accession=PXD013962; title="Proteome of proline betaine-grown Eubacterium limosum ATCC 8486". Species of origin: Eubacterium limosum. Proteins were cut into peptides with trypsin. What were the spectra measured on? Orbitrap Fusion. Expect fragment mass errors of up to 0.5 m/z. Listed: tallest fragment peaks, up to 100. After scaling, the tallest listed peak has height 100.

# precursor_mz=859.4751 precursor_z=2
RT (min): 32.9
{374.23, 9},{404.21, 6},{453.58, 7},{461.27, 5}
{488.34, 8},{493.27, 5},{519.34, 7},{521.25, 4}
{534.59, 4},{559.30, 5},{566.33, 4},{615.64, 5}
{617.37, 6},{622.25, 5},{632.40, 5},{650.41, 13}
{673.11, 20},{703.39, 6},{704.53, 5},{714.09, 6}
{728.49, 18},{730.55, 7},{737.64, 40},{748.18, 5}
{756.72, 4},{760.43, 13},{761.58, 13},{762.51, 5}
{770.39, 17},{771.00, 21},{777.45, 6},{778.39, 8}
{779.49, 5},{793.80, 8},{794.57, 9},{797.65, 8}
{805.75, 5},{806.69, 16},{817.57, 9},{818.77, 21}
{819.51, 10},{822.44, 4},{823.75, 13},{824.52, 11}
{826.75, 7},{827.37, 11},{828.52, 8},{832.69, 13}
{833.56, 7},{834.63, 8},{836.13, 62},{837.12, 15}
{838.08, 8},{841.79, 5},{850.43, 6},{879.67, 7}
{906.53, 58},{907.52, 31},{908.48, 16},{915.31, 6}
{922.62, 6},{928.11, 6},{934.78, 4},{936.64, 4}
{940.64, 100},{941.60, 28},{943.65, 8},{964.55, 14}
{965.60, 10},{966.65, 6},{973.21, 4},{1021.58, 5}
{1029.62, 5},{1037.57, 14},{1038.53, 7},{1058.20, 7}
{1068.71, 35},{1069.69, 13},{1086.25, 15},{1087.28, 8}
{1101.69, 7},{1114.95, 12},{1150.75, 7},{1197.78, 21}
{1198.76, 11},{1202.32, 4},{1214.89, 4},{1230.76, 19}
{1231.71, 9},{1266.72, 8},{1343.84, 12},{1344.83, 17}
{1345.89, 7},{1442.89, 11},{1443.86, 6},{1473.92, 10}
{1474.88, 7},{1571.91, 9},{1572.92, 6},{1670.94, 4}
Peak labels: y_4 at 488.34; y_5 +E at 617.37; y_6 +I at 730.55; y_8 +PI at 940.64; y_9 +K at 1068.71; y_10 +E at 1197.78; y_11 +F at 1344.83; y_11++ at 673.11; y_12 +E at 1473.92; y_12++ at 737.64; b_3 +MIE at 374.23; b_4 +F at 521.25; b_5 +E at 650.41; b_6 +K at 778.39; b_9 +PII at 1101.69; b_10 +E at 1230.76; b_11 +I at 1343.84; b_12 +V at 1442.89; b_13 +E at 1571.91; y_8-H2O at 922.62; y_12-H2O++ at 728.49; b_5-H2O at 632.40; b_6-H2O at 760.43; a_4 at 493.27; b_6 M+1 at 779.49; y_8 M+1 at 941.60; y_9 M+1 at 1069.69; y_10 M+1 at 1198.76; b_10 M+1 at 1231.71; y_11 M+1 at 1345.89; b_12 M+1 at 1443.86; y_12 M+1 at 1474.88; b_13 M+1 at 1572.92
Best hit: MIEFEKPIIEIVEK (prob. 99%)
Modifications: none
Formula: C80H132N16O23S
Matched intensity: 42%
Backbone bonds with an ion: 11 of 13
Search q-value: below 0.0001
Observed mass: 1716.936 Da
Order not fixed by the main ion series: M1-I2, P7-I8